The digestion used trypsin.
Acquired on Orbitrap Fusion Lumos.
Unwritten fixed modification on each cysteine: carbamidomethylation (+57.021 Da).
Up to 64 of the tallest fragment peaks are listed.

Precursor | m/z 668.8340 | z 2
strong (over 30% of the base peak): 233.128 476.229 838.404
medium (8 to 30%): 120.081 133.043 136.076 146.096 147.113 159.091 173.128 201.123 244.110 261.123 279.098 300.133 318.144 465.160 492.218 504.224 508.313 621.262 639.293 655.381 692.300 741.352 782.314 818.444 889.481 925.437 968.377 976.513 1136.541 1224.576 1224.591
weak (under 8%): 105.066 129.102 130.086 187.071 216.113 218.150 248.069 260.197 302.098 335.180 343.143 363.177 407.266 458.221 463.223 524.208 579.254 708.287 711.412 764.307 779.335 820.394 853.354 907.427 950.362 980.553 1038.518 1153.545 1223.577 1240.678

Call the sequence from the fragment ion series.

The uncharged mass of the precursor at m/z 668.8340 (2+) is 1335.653 Da.

y series | from C-terminus | start H2O + H+ (19.018):
y1 147.113: +128.095 = K
y2 260.197: +113.084 = L/I
y3 407.266: +147.069 = F
y4 508.313: +101.047 = T
y5 655.381: +147.068 = F
y6 818.444: +163.063 = Y
y7 889.481: +71.037 = A
y8 976.513: +87.032 = S
y9 1136.541: +160.028 = C(+57.02)
y10 1223.577: +87.036 = S
The last y ion falls 113.08 short of MH+, which corresponds to L/I

The matched peptide reads LSCSAYFTFLK and has a calculated mass of 1335.653 Da. Note that the steps do not separate L from I.

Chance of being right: 99%
Interpreted peaks: imm. F at 120.081, y(1)-H2O at 129.102, y(1)-NH3 at 130.086, imm. C(cam) at 133.043, imm. Y at 136.076, y(1) at 147.113, a(2) at 173.128, b(2) at 201.123, y(2) at 260.197, b(3)-H2O at 343.143, y(3) at 407.266, y(4) at 508.313, y(5) at 655.381, y(6) at 818.444, y(7) at 889.481, y(8) at 976.513, y(9) at 1136.541, y(10) at 1223.577, y(10) 13C at 1224.576, y(10) 13C at 1224.591